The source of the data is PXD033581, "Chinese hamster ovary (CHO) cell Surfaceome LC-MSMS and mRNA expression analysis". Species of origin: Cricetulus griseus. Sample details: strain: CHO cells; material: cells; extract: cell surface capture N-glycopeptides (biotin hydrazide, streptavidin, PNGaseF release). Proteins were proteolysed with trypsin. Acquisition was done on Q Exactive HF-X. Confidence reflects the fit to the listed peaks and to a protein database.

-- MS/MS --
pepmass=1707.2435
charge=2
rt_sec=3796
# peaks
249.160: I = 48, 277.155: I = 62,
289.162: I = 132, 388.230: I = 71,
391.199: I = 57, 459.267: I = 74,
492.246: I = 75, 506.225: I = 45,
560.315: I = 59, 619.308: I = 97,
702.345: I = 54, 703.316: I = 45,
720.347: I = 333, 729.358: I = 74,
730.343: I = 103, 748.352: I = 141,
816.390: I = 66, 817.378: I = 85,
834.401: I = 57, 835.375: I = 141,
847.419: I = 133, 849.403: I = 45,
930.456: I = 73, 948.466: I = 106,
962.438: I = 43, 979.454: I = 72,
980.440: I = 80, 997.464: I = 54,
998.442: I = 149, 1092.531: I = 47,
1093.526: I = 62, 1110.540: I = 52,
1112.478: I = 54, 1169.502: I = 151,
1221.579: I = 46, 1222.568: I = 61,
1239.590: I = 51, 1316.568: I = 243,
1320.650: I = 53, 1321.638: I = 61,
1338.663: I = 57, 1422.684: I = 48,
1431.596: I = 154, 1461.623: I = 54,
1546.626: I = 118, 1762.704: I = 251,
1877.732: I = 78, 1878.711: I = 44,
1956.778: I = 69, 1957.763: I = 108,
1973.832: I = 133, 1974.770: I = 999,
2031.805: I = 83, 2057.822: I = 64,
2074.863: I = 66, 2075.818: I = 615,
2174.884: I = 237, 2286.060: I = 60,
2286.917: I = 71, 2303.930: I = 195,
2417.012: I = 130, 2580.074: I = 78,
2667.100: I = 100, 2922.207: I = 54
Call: IYNTPSASYLEVTPDSEN[+0.9840]DFGNYNC[+58.0055]TAVNR
Certainty: 0.90
Matched peaks: 289.162 y2 | 388.230 y3 | 459.267 y4 | 560.315 y5 | 835.375 y7 | 998.442 y8 | 1112.478 y9 | 1169.502 y10 | 1316.568 y11 | 1431.596 y12 | 1546.626 y13 | 1762.704 y15 | 1877.732 y16 | 1974.770 y17 | 2075.818 y18 | 2174.884 y19 | 2303.930 y20 | 2417.012 y21 | 2580.074 y22 | 2667.100 y23 | 2922.207 y26 | 1461.623 y26++ | 277.155 b2 | 391.199 b3 | 492.246 b4 | 834.401 b8 | 997.464 b9 | 1110.540 b10 | 1239.590 b11 | 1338.663 b12 | 703.316 y6-H2O | 1956.778 y17-H2O | 1957.763 y17-NH3 | 2057.822 y18-H2O | 2286.917 y20-NH3 | 729.358 b7-H2O | 730.343 b7-NH3 | 816.390 b8-H2O | 817.378 b8-NH3 | 979.454 b9-H2O | 980.440 b9-NH3 | 1092.531 b10-H2O | 1093.526 b10-NH3 | 1221.579 b11-H2O | 1222.568 b11-NH3 | 1320.650 b12-H2O | 1321.638 b12-NH3 | 1422.684 b13-NH3 | 249.160 a2 | 506.225 int. PSASY | 619.308 int. PSASYL